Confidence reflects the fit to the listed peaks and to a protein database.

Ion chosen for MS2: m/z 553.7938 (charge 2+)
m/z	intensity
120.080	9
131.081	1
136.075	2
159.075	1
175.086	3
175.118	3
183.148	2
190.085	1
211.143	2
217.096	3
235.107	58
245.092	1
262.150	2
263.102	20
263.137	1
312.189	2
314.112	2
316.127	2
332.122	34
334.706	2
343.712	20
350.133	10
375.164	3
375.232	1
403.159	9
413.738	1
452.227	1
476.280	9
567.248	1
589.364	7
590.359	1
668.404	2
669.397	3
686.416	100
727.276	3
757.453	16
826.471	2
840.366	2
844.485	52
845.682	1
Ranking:
1. DFSAPLTISR (99%)
Molecular formula: C49H79N13O16 | Monoisotopic mass: 1105.5768 Da | Explained intensity: 93% | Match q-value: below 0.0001 | From protein: PDZ and LIM domain protein 4 (PDLIM4, P50479) | Position in protein: 22-31 | Measured neutral mass: 1105.573 Da
Marked peaks:
120.080	9	imm F
131.081	1	int. SA-CO
136.075	2	?
159.075	1	int. SA
175.086	3	?
175.118	3	y1
183.148	2	int. PL-CO
190.085	1	?
211.143	2	int. PL
217.096	3	?
235.107	58	a2
245.092	1	b2-H2O
262.150	2	y2
263.102	20	b2
263.137	1	?
312.189	2	int. PLT
314.112	2	?
316.127	2	?
332.122	34	b3-H2O
334.706	2	y6-H2O(2+)
343.712	20	y6(2+)
350.133	10	b3
375.164	3	?
375.232	1	y3
403.159	9	b4-H2O
413.738	1	y8-H2O(2+)
452.227	1	?
476.280	9	y4
567.248	1	?
589.364	7	y5
590.359	1	?
668.404	2	y6-H2O
669.397	3	y6-NH3
686.416	100	y6
727.276	3	?
757.453	16	y7
826.471	2	y8-H2O
840.366	2	?
844.485	52	y8
845.682	1	?

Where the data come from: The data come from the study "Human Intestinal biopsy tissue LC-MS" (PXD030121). Origin (species): Homo sapiens. The sample: material: colon biopsy tissue; clinical group: severe ulcerative colitis; treatment: none (no infliximab history). Digestion: trypsin. The spectra come from Orbitrap Exploris 480, and fragmentation was by HCD.